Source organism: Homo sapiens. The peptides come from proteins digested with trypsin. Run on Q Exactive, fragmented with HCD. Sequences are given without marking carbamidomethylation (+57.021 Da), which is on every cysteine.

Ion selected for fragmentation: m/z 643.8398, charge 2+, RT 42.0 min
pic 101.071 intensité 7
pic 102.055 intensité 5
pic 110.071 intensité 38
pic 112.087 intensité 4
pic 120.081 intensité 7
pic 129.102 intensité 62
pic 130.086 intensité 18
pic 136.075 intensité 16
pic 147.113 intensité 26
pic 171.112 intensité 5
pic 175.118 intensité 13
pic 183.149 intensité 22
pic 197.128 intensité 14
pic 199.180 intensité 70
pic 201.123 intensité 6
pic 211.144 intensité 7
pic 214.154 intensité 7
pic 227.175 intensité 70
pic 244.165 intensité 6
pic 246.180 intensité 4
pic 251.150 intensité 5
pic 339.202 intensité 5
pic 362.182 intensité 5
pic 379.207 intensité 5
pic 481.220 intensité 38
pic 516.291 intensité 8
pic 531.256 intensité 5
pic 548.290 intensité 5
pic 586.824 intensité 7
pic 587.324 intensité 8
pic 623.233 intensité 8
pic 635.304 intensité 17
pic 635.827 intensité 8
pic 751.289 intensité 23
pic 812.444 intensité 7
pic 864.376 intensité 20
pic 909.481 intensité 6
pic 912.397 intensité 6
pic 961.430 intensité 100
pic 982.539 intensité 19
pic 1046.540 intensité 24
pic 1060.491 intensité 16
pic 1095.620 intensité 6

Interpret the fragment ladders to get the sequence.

Charge 2+ and m/z 643.8398 put the neutral mass of the precursor at 1285.665 Da.

The y ions, taken from the C-terminus, build up from water plus a proton (19.018):
y1 175.118: +156.100 = R
y? 623.233: +448.115 = a gap (residues unknown)
y? 751.289: +128.056 = Q
y? 864.376: +113.087 = L/I
y? 961.430: +97.054 = P
y? 1060.491: +99.061 = V
Subtract the last y ion from the whole peptide (MH+): 226.18 = possibly L/I + L/I

What the steps support is (226.18 Da)VPLQ(448.115 Da)R; they leave the rest open. L is written for L/I.

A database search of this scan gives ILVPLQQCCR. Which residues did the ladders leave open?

226.18 = IL (calculated 226.168)
448.115 = QC[+57.0215]C[+57.0215] (calculated 448.120)
The whole peptide comes to 1285.663 Da, against 1285.665 measured.

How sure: 99%
Peak labels:
101.071  imm(Q)
112.087  imm(R-NH3)
175.118  y1+
183.149  int(PL-CO)
197.128  int(VP)
199.180  a2+
211.144  int(PL)
227.175  b2+
339.202  int(PLQ)
481.220  y7++
623.233  y4+
751.289  y5+
864.376  y6+
961.430  y7+
1060.491  y8+